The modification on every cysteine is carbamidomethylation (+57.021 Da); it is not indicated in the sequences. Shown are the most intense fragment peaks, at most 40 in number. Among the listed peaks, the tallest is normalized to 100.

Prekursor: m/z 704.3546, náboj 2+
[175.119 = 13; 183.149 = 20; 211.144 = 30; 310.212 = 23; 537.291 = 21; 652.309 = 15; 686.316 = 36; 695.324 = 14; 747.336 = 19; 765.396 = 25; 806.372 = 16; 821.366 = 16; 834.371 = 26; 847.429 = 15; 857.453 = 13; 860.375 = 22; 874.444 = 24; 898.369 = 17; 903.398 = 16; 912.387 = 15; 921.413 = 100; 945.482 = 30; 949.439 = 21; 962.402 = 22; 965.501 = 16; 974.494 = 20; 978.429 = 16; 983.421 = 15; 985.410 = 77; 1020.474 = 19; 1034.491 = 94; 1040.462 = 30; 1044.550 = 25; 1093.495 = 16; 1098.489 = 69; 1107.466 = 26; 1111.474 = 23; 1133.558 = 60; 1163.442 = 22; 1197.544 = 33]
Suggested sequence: PLVLSSSDDM[+15.9949]TVK
Estimated probability: 55%
Not ruled out: none found
Measured neutral mass: 1406.695 Da
Matched peaks: {"y9-CH4SO+": 921.413, "y10-CH4SO+": 1034.491, "y9+": 985.410, "y10+": 1098.489, "y11-CH4SO+": 1133.558, "y11+": 1197.544, "b2+": 211.144, "b3+": 310.212, "a2+": 183.149, "y8+": 898.369}

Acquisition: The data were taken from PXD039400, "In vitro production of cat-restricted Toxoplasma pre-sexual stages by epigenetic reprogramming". Species in the dataset: Homo sapiens and Toxoplasma gondii RH. Sample details: strain: RH AP2XII-1 mAID / AP2XI-2 mAID; material: infected human foreskin fibroblast cells; genotype: AP2XII-1 and AP2XI-2 conditional double knockdown (auxin-inducible degron); treatment: indole-3-acetic acid (AP2 depletion); time: 48 h; medium: DMEM with 10% fetal bovine serum. Proteolysis: trypsin. The mass spectrometer used for acquisition was Q Exactive HF.